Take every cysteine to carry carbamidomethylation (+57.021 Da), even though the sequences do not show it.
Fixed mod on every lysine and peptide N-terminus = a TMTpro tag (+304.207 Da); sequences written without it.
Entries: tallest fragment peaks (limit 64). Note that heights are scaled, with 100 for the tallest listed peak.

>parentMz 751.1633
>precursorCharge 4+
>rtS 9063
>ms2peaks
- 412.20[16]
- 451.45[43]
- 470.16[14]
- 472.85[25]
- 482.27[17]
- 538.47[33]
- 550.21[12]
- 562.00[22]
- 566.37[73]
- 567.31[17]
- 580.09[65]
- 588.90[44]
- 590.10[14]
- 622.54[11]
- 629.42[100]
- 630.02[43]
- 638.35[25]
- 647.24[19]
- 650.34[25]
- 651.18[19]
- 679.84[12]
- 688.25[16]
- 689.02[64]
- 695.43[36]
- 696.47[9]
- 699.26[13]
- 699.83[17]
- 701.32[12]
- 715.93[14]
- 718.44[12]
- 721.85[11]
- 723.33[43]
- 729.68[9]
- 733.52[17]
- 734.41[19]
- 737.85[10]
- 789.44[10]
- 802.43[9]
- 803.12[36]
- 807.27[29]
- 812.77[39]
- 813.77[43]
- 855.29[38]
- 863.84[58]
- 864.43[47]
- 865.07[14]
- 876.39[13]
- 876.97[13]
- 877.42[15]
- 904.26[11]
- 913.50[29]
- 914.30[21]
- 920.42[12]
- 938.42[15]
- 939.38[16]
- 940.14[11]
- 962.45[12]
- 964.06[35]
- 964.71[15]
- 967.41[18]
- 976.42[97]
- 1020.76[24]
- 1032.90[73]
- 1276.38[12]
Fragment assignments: y1 +K 451.45, y2 +D 566.37, y3 +E 695.43, y5 +DQ 938.42, y7^2 +AI 562.00, y11^2 813.77, y12^2 +T 863.84, y13^2 +V 913.50, y14^2 +T 964.06, y15^2 +L 1020.76, b4 647.24, b7 +VSE 962.45, b11^2 689.02, b13^2 +DL 803.12, b14^2 +F 876.39, b16^2 +QA 976.42, b17^2 +I 1032.90, b21^2 1276.38, y5-H2O 920.42, y2 M+1 567.31, y3 M+1 696.47
What it could be:
- TALGVSELTVTDLFQAIDQEDK	99%
PTMs: only the fixed ones; Elemental formula: C120[13C]14H219N27[15N]4O45; Precursor error: +2.9 ppm; Cleavages seen: 14 of 21; Protein's organism: Mus musculus; Precursor neutral mass: 3000.624 Da

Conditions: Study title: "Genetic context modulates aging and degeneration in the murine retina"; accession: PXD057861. The material is from Mus musculus. Protease for the digest: trypsin. Setup: Orbitrap Eclipse, CID. Fragment m/z values are accurate only to about 0.5.